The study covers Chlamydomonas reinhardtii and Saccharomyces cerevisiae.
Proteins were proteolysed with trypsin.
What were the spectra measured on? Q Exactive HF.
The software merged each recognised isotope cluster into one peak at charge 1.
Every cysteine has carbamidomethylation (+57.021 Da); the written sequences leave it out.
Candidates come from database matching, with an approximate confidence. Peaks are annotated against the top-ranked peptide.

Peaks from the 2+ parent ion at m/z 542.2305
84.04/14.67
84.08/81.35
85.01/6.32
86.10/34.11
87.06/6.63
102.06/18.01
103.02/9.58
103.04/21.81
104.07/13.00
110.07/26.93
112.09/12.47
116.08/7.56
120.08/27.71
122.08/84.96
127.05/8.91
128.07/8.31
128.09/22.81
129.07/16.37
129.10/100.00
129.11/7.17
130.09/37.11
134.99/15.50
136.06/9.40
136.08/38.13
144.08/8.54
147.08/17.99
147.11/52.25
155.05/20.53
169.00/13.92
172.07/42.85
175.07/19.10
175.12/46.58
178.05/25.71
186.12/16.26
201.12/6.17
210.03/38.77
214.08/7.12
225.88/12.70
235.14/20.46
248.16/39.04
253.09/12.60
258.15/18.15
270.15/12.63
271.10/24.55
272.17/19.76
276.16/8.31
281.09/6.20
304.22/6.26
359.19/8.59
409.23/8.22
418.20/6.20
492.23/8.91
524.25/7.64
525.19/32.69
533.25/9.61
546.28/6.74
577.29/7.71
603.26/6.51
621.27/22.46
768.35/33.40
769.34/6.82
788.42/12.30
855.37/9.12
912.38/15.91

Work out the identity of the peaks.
{"129.10": "y1-18", "84.08": "imm(K-17)", "147.11": "y1", "172.07": "b2", "248.16": "y2", "130.09": "y1-17", "768.35": "y6", "120.08": "imm(F)", "621.27": "y5", "155.05": "b2-17", "102.06": "imm(E)", "912.38": "y8", "84.04": "imm(E-18)", "855.37": "y7", "492.23": "y4", "359.19": "y3-18", "144.08": "a2", "87.06": "imm(N)", "603.26": "y5-18"}

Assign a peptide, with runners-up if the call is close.
#1 GNGSFEDETK (confident, 99%)

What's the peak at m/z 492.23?
The annotation at m/z 492.23 is y4, which stands for the last 4 residues (DETK), charge 1+.

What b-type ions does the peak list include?
b2.

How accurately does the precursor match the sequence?
m/z calculated: 542.2331. Resulting error: -4.8 ppm.

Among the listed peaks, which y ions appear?
y1, y2, y4, y5, y6, y7 and y8.